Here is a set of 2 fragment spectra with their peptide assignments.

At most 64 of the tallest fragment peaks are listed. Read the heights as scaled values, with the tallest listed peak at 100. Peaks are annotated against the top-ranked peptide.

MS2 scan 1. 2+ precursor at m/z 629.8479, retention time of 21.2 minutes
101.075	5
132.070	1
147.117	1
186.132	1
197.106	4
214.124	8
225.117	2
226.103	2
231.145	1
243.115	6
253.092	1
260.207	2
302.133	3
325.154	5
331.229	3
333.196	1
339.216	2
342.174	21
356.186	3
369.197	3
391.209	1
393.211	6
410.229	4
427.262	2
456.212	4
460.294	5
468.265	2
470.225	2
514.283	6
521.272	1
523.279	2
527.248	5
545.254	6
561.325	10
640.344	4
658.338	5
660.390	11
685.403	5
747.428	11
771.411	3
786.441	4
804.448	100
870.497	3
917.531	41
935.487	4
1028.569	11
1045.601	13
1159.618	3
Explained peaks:
y8	804.448
y9	917.531
b3	342.174
y10	1045.601
y6	660.390
y10-NH3	1028.569
y7	747.428
y5	561.325
b2	214.124
y10-H2O²⁺	514.283
b3-NH3	325.154
y4	460.294
y8-H2O	786.441
y3	331.229
int(TEA)	302.133
y11	1159.618
y10²⁺	523.279
y1	147.117
Peptide candidates: {"VNQIGSVTEAIK": 0.99}
Elemental formula: C54H95N15O19; Calculated monoisotopic mass: 1257.6929 Da

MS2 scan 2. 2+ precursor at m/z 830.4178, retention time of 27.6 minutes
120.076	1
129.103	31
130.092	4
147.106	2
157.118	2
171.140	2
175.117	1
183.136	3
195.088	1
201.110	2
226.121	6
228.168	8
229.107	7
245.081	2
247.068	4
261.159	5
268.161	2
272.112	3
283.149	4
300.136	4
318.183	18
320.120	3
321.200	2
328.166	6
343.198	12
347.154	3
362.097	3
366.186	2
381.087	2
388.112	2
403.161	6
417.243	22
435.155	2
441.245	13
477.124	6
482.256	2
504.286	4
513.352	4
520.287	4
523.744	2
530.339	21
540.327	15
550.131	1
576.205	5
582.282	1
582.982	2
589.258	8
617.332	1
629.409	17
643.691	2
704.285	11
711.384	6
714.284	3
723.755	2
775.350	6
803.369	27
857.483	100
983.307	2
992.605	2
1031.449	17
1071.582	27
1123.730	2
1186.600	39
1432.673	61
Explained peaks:
y8	857.483
y13	1432.673
y11	1186.600
y1-H2O	129.103
b7	803.369
y10	1071.582
y4	417.243
y5	530.339
y3	318.183
b9	1031.449
y6	629.409
int(PMVLV)	540.327
int(PMVL)	441.245
b3	343.198
b6	704.285
b2	228.168
b5	589.258
int(DMDD)	477.124
int(VPM)	328.166
y2	261.159
int(DMD)	362.097
Peptide candidates: {"VKDMDDVPMVLVGNK": 0.99}
Elemental formula: C71H122N18O23S2; Calculated monoisotopic mass: 1658.8372 Da

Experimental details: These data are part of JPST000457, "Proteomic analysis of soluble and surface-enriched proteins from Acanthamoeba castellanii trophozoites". Proteins were cut into peptides with trypsin.